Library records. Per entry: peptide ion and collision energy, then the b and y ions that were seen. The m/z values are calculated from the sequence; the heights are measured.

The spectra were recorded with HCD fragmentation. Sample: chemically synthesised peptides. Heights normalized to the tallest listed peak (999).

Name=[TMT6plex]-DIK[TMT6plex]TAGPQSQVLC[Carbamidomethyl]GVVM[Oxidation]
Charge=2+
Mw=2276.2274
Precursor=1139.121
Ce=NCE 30
|m/z (Th)|Relative intensity|ion|
|---:|---:|---:|
|166.053|160|y1|
|265.122|360|y2|
|345.197|130|b1|
|364.190|30|y3|
|421.212|80|y4|
|458.281|40|b2|
|581.242|120|y5|
|635.382|50|b8^2|
|678.898|90|b9^2|
|694.326|100|y6|
|742.927|729|b10^2|
|792.461|869|b11^2|
|815.539|90|b3|
|849.004|809|b12^2|
|916.587|80|b4|
|929.019|430|b13^2|
|957.530|979|b14^2|
|987.624|170|b5|
|1007.064|999|b15^2|
|1044.645|110|b6|
|1056.598|659|b16^2|
|1269.757|70|b8|
|1356.789|60|b9|
|1484.847|90|b10|
|1583.916|170|b11|
|1697.000|90|b12|

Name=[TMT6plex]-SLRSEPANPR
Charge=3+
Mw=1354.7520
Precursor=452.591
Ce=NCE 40
|m/z (Th)|Relative intensity|ion|
|---:|---:|---:|
|175.119|949|y1|
|272.172|490|y2|
|277.656|80|y5^2|
|293.697|280|b3^2|
|317.202|230|b1|
|386.215|120|y3|
|401.735|330|b5^2|
|430.286|250|b2|
|450.261|130|b6^2|
|457.252|300|y4|
|485.780|170|b7^2|
|520.286|130|y9^2|
|542.801|400|b8^2|
|554.305|999|y5|
|683.347|110|y6|
|770.379|210|y7|

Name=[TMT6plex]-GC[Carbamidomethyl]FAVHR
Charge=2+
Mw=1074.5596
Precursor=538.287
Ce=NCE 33
|m/z (Th)|Relative intensity|ion|
|---:|---:|---:|
|175.119|999|y1|
|287.192|60|b1|
|312.178|60|y2|
|411.246|40|y3|
|447.222|60|b2|
|451.231|130|b6^2|
|482.283|30|y4|
|594.291|100|b3|
|629.352|60|y5|
|665.328|490|b4|
|764.396|779|b5|
|789.382|50|y6|
|901.455|400|b6|

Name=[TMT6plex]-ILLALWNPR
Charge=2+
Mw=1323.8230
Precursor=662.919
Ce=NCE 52
|m/z (Th)|Relative intensity|ion|
|---:|---:|---:|
|175.119|430|y1|
|272.172|599|y2|
|343.254|989|b1|
|386.215|80|y3|
|456.338|999|b2|
|569.422|849|b3|
|572.294|70|y4|
|640.460|669|b4|
|685.378|30|y5|
|753.544|60|b5|
|756.415|40|y6|
|869.499|30|y7|
|982.583|30|y8|

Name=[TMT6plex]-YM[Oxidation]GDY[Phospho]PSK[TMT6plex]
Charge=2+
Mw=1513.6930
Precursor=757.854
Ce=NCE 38
|m/z (Th)|Relative intensity|ion|
|---:|---:|---:|
|376.276|589|y1|
|393.234|999|b1|
|463.308|120|y2|
|488.223|10|y6^2|
|540.269|170|b2|
|560.361|839|y3|
|561.741|10|y7^2|
|597.290|40|b3|
|712.317|310|b4|
|803.390|529|y4|
|918.417|80|y5|
|955.347|50|b5|
|975.439|250|y6|
|1122.474|40|y7|
|1139.432|20|b7|

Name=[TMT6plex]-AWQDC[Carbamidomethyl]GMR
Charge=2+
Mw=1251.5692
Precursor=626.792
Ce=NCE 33
|m/z (Th)|Relative intensity|ion|
|---:|---:|---:|
|175.119|330|y1|
|301.207|280|b1|
|363.181|60|y3|
|487.287|110|b2|
|523.212|999|y4|
|615.345|130|b3|
|638.238|80|y5|
|730.372|749|b4|
|766.297|80|y6|
|890.403|90|b5|
|947.424|240|b6|
|952.376|250|y7|
|1078.465|120|b7|